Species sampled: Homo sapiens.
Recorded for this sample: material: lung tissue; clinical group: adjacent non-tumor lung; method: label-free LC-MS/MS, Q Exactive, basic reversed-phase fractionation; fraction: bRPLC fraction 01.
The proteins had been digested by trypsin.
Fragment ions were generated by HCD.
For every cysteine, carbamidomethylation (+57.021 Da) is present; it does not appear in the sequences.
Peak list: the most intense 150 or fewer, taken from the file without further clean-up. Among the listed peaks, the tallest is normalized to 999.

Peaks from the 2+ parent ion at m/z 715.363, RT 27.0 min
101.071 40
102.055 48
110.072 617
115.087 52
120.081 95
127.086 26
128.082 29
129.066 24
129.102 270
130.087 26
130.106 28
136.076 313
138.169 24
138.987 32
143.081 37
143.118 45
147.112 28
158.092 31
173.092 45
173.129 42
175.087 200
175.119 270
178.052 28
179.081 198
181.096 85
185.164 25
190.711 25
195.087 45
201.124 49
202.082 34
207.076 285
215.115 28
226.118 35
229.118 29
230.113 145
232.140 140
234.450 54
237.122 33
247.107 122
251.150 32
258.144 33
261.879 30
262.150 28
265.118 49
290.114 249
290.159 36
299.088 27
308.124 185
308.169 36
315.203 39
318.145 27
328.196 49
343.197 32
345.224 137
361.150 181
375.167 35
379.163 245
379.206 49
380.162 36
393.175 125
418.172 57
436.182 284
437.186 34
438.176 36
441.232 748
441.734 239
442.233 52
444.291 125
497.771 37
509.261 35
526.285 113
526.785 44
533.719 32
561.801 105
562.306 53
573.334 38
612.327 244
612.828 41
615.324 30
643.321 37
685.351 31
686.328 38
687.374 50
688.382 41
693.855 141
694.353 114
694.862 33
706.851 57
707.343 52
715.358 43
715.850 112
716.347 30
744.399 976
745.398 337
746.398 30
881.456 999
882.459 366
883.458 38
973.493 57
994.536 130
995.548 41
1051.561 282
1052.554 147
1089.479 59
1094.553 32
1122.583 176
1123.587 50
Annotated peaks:
881.456 y8
744.399 y7
441.232 y8++
110.072 imm H
882.459 y8 M+1
745.398 y7 M+1
136.076 imm Y
207.076 b1
436.182 b4
1051.561 y10
175.119 y1
290.114 b2-H2O
379.163 b3
612.327 y12++
441.734 y8++ M+1
179.081 a1
308.124 b2
361.150 b3-H2O
230.113 internal TAG
232.140 y2
345.224 y3
994.536 y9
444.291 y4
526.285 y10++
561.801 y11++
418.172 b4-H2O
706.851 p-NH3++
562.306 y11++ M+1
442.233 y8++ M+2
687.374 y6
201.124 internal EV-CO
379.206 internal AGIH
328.196 y3-NH3
102.055 imm E
173.092 internal TA
195.087 internal HG
526.785 y10++ M+1
715.358 p++
688.382 y6 M+1
612.828 y12++ M+1
101.071 internal AG-CO
883.458 y8 M+2
686.328 b6
573.334 y5
497.771 y9++
308.169 internal GIH
380.162 b3 M+1
437.186 b4 M+1
251.150 internal IH
343.197 internal TAGI
158.092 y1-NH3
746.398 y7 M+2
229.118 internal EV
215.115 y2-NH3
129.066 internal AG
Call: (+43.01)-YTAGIHGNEVLGR
Chance of being right: 99%
Close rivals: none close
Modifications: carbamylation on the N-terminus | Chemical formula: C61H96N20O20 | Backbone bonds with an ion: 12 of 12 | From protein: Adipocyte enhancer-binding protein 1 (AEBP1, Q8IUX7) | Protein's organism: Homo sapiens | Precursor neutral mass: 1428.711 Da | Order not shown by the fragments: none